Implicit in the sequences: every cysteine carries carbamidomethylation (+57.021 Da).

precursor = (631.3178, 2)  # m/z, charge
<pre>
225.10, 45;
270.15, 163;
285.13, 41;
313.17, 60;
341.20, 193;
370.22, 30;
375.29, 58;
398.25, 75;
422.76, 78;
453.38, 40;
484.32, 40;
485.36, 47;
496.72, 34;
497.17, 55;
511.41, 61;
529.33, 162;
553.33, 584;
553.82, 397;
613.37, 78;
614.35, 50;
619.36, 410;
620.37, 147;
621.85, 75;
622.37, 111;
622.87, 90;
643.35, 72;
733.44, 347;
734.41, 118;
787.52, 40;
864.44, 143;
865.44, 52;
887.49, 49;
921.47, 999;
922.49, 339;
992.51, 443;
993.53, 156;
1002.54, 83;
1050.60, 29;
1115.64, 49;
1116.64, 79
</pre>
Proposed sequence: GVIAGMNPM[Oxidation]DLK - confident
Modified residues: oxidation on M9
Formula: C53H92N14O17S2
Matched intensity: 81%
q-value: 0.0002
Organism: Acidithiobacillus caldus
Order not shown by the fragments: G1-V2, P8-M9
Fragment matches:
<pre>
225.10, 45 ?;
270.15, 163 b3+;
285.13, 41 ?;
313.17, 60 a4+;
341.20, 193 b4+;
370.22, 30 a5+;
375.29, 58 y3+;
398.25, 75 b5+;
422.76, 78 ?;
453.38, 40 ?;
484.32, 40 ?;
485.36, 47 ?;
496.72, 34 y9++;
497.17, 55 ?;
511.41, 61 b6-H2O+;
529.33, 162 b6+;
553.33, 584 y10++;
553.82, 397 ?;
613.37, 78 ?;
614.35, 50 ?;
619.36, 410 y5+;
620.37, 147 y5+ isotope;
621.85, 75 ?;
622.37, 111 prec-H2O++;
622.87, 90 ?;
643.35, 72 b7+;
733.44, 347 y6+;
734.41, 118 y6+ isotope;
787.52, 40 ?;
864.44, 143 y7+;
865.44, 52 y7+ isotope;
887.49, 49 b9+;
921.47, 999 y8+;
922.49, 339 y8+ isotope;
992.51, 443 y9+;
993.53, 156 y9+ isotope;
1002.54, 83 b10+;
1050.60, 29 ?;
1115.64, 49 b11+;
1116.64, 79 ?
</pre>

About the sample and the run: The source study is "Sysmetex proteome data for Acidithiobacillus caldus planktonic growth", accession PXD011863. Taxon: Acidithiobacillus caldus. The sample: material: planktonic cells. The enzyme used for digestion was trypsin. For these measurements the instrument was LTQ Orbitrap Elite. Expect fragment mass errors of up to 0.5 m/z.